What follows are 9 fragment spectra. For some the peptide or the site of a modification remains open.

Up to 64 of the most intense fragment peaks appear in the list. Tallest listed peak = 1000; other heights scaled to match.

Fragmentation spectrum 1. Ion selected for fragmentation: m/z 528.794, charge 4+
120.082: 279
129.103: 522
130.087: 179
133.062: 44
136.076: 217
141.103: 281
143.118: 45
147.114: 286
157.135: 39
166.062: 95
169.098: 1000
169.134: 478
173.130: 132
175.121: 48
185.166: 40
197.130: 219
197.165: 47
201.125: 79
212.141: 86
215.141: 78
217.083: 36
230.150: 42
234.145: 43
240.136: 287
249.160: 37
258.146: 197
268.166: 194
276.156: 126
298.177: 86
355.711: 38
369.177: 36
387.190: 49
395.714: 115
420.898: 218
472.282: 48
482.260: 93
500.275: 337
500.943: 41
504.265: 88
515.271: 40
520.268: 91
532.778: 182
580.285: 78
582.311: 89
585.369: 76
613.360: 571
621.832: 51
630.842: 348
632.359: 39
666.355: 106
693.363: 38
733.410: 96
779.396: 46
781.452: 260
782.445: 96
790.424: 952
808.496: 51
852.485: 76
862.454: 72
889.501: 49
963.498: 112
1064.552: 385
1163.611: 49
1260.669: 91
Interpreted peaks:
mz,ion
147.114,y1
276.156,y2
504.265,y4
632.359,y5
733.410,y6
862.454,y7
963.498,y8
482.260,y8++
1064.552,y9
532.778,y9++
1163.611,y10
582.311,y10++
1260.669,y11
630.842,y11++
420.898,y11+++
666.355,y12++
258.146,b2
387.190,b3
500.275,b4
613.360,b5
355.711,b6++
781.452,b7
852.485,b8
129.103,y1-H2O
130.087,y1-NH3
621.832,y11-H2O++
693.363,y13-NH3++
240.136,b2-H2O
369.177,b3-H2O
298.177,b5-H2O++
230.150,a2
141.103,PA-CO internal
169.098,PA internal
169.134,PV-CO internal
173.130,VT-CO internal
197.130,PV internal
201.125,VT internal
268.166,APV internal
Interpretation: KEEILPAAPVTTETKVEEK (very high, 99%)
Mods: none
Matched intensity: 73%
Backbone bonds with an ion: 16 of 18
Order not fixed by the main ion series: K1-E2, V16-E17

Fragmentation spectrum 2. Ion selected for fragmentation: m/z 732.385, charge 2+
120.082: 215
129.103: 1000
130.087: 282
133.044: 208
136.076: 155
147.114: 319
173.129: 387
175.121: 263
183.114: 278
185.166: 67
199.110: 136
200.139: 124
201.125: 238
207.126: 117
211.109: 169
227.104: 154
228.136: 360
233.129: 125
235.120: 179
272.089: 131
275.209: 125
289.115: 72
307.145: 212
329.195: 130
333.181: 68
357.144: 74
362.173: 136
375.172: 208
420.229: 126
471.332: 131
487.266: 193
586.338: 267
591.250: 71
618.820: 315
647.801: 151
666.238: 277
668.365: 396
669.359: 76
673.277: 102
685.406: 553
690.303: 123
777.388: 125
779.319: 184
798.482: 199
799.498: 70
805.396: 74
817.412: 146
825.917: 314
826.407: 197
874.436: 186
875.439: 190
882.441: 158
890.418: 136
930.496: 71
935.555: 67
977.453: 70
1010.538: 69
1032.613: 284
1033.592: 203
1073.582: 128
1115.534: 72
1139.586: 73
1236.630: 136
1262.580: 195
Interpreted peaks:
mz,ion
147.114,y1
307.145,y2
420.229,y3
882.441,y7
1010.538,y8
1139.586,y9
1236.630,y10
618.820,y10++
228.136,b2
129.103,y1-H2O
130.087,y1-NH3
211.109,b2-NH3
200.139,a2
120.082,Imm-F
133.044,Imm-C(cam)
Interpretation: LNPEKDTFVLC(cam)K (very high, 99%)
Mods: carbamidomethylation on C11
Matched intensity: 31%
Backbone bonds with an ion: 7 of 11
Order not fixed by the main ion series: L1-N2, D6-V9

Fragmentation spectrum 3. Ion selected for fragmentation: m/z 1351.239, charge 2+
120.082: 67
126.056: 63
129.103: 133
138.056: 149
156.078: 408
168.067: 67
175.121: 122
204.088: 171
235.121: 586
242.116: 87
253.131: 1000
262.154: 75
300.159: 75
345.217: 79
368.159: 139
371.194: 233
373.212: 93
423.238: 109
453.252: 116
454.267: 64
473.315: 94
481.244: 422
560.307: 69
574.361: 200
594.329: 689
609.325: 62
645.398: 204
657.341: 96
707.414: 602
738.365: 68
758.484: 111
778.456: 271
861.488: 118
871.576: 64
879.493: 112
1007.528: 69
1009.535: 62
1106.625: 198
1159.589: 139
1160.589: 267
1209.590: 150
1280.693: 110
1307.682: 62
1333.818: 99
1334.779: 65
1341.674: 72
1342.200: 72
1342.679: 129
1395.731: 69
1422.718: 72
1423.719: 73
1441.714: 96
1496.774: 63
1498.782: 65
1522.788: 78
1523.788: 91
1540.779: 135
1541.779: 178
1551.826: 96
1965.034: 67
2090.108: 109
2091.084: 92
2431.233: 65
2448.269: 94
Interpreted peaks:
mz,ion
560.307,y5
1422.718,y15
2090.108,y22
300.159,b3
371.194,b4
129.103,y1-H2O
120.082,Imm-F
1423.719,y15 13C
Interpretation: AVEAIKPGMVLGLGTGSTAAFAVDQIGK (low, 60%) / LVLFAAHDFQPRGTFGGISASLAAVR (very low, 5%)
More than one peptide fits the precursor and some of the fragments.

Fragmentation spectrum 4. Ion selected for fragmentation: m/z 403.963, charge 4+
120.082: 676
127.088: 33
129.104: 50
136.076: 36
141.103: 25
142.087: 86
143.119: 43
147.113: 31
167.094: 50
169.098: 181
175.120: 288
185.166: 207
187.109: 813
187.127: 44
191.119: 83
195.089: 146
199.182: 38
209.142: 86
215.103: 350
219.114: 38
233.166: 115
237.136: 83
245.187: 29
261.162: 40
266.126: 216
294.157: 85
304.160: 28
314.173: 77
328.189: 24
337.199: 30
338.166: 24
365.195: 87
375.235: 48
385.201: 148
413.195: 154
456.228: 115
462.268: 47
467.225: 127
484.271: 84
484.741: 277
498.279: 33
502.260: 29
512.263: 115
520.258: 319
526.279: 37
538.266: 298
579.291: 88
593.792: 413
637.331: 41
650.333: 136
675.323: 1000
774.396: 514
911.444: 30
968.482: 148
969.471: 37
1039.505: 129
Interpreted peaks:
mz,ion
175.120,y1
304.160,y2
467.225,y3
538.266,y4
675.323,y5
338.166,y5++
774.396,y6
911.444,y7
456.228,y7++
968.482,y8
484.741,y8++
1039.505,y9
520.258,y9++
593.792,y10++
650.333,y11++
215.103,b2
314.173,b3
187.109,a2
167.094,GH-CO internal
191.119,FA-CO internal
195.089,GH internal
209.142,HV-CO internal
219.114,FA internal
233.166,IF-CO internal
237.136,HV internal
261.162,IF internal
266.126,AGH internal
294.157,GHV internal
328.189,DVI internal
365.195,AGHV internal
413.195,FAGH internal
120.082,Imm-F
136.076,Imm-Y
Interpretation: VDVIFAGHVHAYER (very high, 99%)
Mods: none
Matched intensity: 82%
Backbone bonds with an ion: 12 of 13
Order not fixed by the main ion series: V1-D2

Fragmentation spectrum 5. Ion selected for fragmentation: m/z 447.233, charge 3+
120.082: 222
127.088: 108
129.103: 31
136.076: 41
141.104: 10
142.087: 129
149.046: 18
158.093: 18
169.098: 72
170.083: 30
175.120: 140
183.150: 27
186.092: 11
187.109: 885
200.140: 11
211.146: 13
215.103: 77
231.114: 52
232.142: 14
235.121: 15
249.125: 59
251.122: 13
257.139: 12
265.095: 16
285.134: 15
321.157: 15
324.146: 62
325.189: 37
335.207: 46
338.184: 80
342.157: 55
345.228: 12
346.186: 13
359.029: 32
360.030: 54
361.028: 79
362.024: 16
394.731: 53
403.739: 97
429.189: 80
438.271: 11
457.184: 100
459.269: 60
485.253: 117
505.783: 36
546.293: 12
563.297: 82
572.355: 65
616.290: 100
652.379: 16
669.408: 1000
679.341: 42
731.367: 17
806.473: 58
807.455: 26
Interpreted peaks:
mz,ion
175.120,y1
232.142,y2
345.228,y3
459.269,y4
572.355,y5
669.408,y6
335.207,y6++
806.473,y7
403.739,y7++
505.783,y9++
563.297,y10++
215.103,b2
158.093,y1-NH3
652.379,y6-NH3
187.109,a2
183.150,PL-CO internal
211.146,PL internal
235.121,HP internal
257.139,FH-CO internal
285.134,FH internal
325.189,PLN internal
342.157,GFH internal
438.271,PLNI internal
457.184,DGFH internal
120.082,Imm-F
Interpretation: DVDGFHPLNIGR (very high, 99%)
Mods: none
Matched intensity: 69%
Backbone bonds with an ion: 9 of 11
Order not fixed by the main ion series: D1-V2, G4-F5

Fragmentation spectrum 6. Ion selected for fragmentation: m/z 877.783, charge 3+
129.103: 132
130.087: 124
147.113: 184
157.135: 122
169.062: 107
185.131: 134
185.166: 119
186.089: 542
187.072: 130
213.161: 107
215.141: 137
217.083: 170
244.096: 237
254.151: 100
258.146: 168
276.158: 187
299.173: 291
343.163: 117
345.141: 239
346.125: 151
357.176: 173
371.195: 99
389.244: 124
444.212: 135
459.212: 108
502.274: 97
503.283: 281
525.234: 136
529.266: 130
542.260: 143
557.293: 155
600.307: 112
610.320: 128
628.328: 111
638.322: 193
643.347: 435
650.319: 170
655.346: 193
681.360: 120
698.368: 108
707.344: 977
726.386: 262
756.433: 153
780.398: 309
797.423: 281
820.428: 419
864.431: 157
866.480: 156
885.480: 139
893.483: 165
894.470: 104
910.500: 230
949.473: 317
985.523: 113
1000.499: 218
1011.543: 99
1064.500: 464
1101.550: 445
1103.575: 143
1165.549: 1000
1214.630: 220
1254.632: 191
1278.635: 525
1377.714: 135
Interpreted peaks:
mz,ion
147.113,y1
276.158,y2
389.244,y3
503.283,y4
650.319,y5
707.344,y6
820.428,y7
949.473,y8
1064.500,y9
1165.549,y10
1278.635,y11
1377.714,y12
186.089,b2
299.173,b3
542.260,b5
655.346,b6
726.386,b7
797.423,b8
910.500,b9
1011.543,b10
1254.632,b13
129.103,y1-H2O
130.087,y1-NH3
258.146,y2-H2O
643.347,y6-CH4SO
756.433,y7-CH4SO
1000.499,y9-CH4SO
1101.550,y10-CH4SO
1214.630,y23-H2O++
169.062,b2-NH3
525.234,b5-NH3
638.322,b6-NH3
780.398,b8-NH3
893.483,b9-NH3
157.135,LA-CO internal
185.131,LA internal
185.166,VI-CO internal
187.072,GE internal
213.161,VI internal
215.141,LT internal
217.083,TD internal
244.096,QD internal
343.163,GGEV internal
345.141,TGGE internal
346.125,TDE internal
371.195,DLAA internal
459.212,ITDE internal
Interpretation: ANLQDLAALTGGEVITDELGM(ox)NLEK (very high, 99%)
Mods: oxidation on M21
Matched intensity: 84%
Backbone bonds with an ion: 20 of 24
Order not fixed by the main ion series: A1-N2, Q4-D5, G11-E13

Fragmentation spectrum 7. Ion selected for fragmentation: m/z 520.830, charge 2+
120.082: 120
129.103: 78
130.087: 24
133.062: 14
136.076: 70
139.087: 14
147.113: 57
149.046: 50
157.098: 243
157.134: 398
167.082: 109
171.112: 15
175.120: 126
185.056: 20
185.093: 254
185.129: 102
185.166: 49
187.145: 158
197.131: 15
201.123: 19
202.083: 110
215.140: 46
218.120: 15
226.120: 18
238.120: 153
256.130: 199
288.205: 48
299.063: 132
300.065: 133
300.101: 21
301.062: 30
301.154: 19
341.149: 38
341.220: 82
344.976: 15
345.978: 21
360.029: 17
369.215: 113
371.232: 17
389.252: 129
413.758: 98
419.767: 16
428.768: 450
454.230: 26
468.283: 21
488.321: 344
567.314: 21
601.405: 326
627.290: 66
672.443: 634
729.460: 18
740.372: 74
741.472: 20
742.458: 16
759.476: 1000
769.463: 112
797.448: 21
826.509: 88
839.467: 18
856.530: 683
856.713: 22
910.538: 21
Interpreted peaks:
mz,ion
175.120,y1
288.205,y2
389.252,y3
488.321,y4
601.405,y5
672.443,y6
759.476,y7
856.530,y8
428.768,y8++
185.129,b2
369.215,b4
741.472,y7-H2O
371.232,y7-H2O++
419.767,y8-H2O++
157.134,a2
341.220,a4
157.098,PS-CO internal
167.082,PS-H2O internal
185.093,PS internal
187.145,TL-CO internal
197.131,TL-H2O internal
201.123,VT internal
215.140,TL internal
238.120,PSA-H2O internal
256.130,PSA internal
468.283,PSALV internal
Interpretation: ALPSALVTLR (very high, 99%)
Mods: none
Matched intensity: 77%
Backbone bonds with an ion: 8 of 9
Order not fixed by the main ion series: A1-L2

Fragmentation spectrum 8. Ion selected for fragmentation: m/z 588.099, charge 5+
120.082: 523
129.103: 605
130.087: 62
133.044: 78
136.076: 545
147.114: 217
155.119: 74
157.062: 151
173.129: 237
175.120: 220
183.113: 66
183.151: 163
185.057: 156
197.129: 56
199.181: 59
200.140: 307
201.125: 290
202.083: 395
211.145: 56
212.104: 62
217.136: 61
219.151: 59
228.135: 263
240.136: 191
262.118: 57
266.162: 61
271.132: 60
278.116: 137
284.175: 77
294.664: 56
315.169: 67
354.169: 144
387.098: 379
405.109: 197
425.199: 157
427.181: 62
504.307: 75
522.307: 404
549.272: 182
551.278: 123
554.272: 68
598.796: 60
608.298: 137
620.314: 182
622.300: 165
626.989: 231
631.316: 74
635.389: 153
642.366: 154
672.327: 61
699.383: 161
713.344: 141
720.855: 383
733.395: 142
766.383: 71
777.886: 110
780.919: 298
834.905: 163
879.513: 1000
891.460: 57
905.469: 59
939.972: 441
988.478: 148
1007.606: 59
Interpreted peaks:
mz,ion
147.114,y1
284.175,y2
631.316,y5
988.478,y8
766.383,y13++
834.905,y14++
891.460,y15++
939.972,y16++
626.989,y16+++
405.109,b3
129.103,y1-H2O
130.087,y1-NH3
266.162,y2-H2O
387.098,b3-H2O
315.169,SLN internal
120.082,Imm-F
133.044,Imm-C(cam)
Interpretation: EDC(cam)ILSLNIPLHEATNKDELEAFHK (high, 90%)
Mods: carbamidomethylation on C3
Matched intensity: 30%
Backbone bonds with an ion: 9 of 24
Order not fixed by the main ion series: E1-C3, I4-I9, E13-K17, D18-L20, E21-F23

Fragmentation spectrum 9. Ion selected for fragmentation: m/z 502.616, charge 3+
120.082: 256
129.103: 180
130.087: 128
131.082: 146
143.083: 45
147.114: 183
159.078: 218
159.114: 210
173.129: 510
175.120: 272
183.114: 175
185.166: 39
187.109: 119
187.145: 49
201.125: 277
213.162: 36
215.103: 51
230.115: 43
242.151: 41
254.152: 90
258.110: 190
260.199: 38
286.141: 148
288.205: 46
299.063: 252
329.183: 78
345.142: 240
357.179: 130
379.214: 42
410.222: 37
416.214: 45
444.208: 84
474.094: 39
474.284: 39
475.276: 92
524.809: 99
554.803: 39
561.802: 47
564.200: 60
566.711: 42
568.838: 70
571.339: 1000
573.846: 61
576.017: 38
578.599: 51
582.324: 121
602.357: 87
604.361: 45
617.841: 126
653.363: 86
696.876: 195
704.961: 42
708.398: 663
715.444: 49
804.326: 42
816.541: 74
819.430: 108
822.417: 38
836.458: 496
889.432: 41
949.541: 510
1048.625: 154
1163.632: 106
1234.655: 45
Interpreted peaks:
mz,ion
175.120,y1
288.205,y2
474.284,y3
571.339,y4
708.398,y5
836.458,y6
949.541,y7
475.276,y7++
524.809,y8++
1163.632,y9
582.324,y9++
617.841,y10++
653.363,y11++
696.876,y12++
201.125,b2
819.430,y6-NH3
410.222,y6-NH3++
183.114,b2-H2O
254.152,b3-H2O
173.129,a2
131.082,SA-CO internal
143.083,AA internal
159.078,SA internal
185.166,VL-CO internal
187.109,DV-CO internal
213.162,VL internal
215.103,DV internal
230.115,SAA internal
242.151,LQ internal
258.110,AAD internal
286.141,ADV internal
345.142,SAAD internal
357.179,AADV internal
379.214,LQH internal
Interpretation: ISAADVLQHPWLR (very high, 99%)
Mods: none
Matched intensity: 72%
Backbone bonds with an ion: 12 of 12
Protein: Calcium-dependent protein kinase 9 (CPK9, Q38868)
Order not fixed by the main ion series: none

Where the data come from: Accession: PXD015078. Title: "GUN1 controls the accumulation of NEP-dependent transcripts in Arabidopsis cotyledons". Material from Arabidopsis thaliana was analysed. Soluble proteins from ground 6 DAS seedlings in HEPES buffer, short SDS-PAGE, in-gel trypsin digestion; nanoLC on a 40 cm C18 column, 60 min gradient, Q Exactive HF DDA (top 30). The protein sample was treated with trypsin for digestion.